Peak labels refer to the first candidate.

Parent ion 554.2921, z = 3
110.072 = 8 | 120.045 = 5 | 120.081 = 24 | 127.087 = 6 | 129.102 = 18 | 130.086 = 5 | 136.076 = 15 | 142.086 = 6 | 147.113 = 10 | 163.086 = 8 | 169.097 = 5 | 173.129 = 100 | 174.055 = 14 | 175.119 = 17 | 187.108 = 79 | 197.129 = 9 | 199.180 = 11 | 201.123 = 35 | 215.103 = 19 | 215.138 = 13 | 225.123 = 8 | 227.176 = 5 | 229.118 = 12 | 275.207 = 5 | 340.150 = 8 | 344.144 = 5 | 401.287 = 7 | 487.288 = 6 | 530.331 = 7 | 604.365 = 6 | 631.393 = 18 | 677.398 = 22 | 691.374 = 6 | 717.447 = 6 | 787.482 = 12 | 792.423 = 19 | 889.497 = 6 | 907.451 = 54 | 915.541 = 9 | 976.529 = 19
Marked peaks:
- y1 +K, 147.113
- y2 +K, 275.207
- y5 +TDL, 604.365
- y6 +L, 717.447
- y8 +GD, 889.497
- y9 +S, 976.529
- b2 +DV, 215.103
- b3 +E, 344.144
- y1-H2O, 129.102
- y1-NH3, 130.086
- a2, 187.108
Proposed sequence: DVELDLSGDLTDLKK
Certainty: very high, 99%
Modifications: none
Calculated mass: 1659.8567 Da
Precursor mass error: -1.3 ppm
Backbone bonds with an ion: 8 of 14
Protein: Rho GDP-dissociation inhibitor 3 (LOC118264084, A0A9R0EGF1)
Protein positions: 84-98
Organism: Spodoptera frugiperda
Specificity: one end was not made by the enzyme
Order not shown by the fragments: D1-V2, L4-L6, G8-D9, T11-L13

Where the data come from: Species in the dataset: Spodoptera frugiperda and Trichoplusia ni. The sample: strain: Sf21; material: cells; extract: tryptic peptides, high pH reversed-phase prefractionated; method: MaxQuant Andromeda peak list, HCD FTMS. The digest was prepared with trypsin. The peak lists were processed by MaxQuant, which moves fragments of known charge to their 1+ m/z.